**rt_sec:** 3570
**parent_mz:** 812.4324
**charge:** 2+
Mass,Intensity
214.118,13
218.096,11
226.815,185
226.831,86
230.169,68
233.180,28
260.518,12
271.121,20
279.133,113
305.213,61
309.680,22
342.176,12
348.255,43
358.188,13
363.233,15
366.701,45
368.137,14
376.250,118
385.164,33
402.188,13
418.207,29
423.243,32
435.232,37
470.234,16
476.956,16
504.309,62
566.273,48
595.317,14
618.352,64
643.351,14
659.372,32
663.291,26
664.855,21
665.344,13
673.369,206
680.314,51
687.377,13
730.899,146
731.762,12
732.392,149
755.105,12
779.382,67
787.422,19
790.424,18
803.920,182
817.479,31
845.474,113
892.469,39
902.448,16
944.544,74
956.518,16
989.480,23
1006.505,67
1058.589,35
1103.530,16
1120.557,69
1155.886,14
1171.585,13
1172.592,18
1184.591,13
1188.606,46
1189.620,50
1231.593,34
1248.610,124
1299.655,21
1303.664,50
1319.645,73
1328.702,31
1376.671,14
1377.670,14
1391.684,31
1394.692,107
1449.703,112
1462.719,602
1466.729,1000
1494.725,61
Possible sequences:
- [+304.2071]-AQNNIVNMRPY, probability 99%
Mods: a TMTpro tag on the N-terminus | Formula: C64[13C]7H115N19[15N]2O20S | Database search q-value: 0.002 | Protein match: ATP synthase gamma chain (atpG, Q6MGM6) | Location: 35-45 | Organism: Bdellovibrio bacteriovorus | Stretches of unproven order: P10-Y11
Fragment matches: 673.369 (b9^2+) | 803.920 (precursor-NH3^2+) | 732.392 (b4) | 1248.610 (y10) | 376.250 (b1) | 279.133 (y2) | 845.474 (b5) | 944.544 (b6) | 1120.557 (y9) | 1006.505 (y8) | 779.382 (y6) | 618.352 (b3) | 504.309 (b2) | 305.213 (tag ion) | 680.314 (y5) | 1189.620 (b8) | 566.273 (y4) | 348.255 (a1) | 892.469 (y7) | 435.232 (y3) | 1058.589 (b7) | 1231.593 (y10-NH3) | 1328.702 (b9-NH3) | 817.479 (a5) | 418.207 (y3-NH3) | 663.291 (y5-NH3) | 989.480 (y8-NH3) | 664.855 (b9-NH3^2+) | 1172.592 (b8-NH3) | 470.234 (int(QNNI)) | 1103.530 (y9-NH3) | 402.188 (int(NMR)) | 342.176 (int(NNI))

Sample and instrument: Digest: trypsin. Analysis was carried out on Orbitrap Fusion Lumos.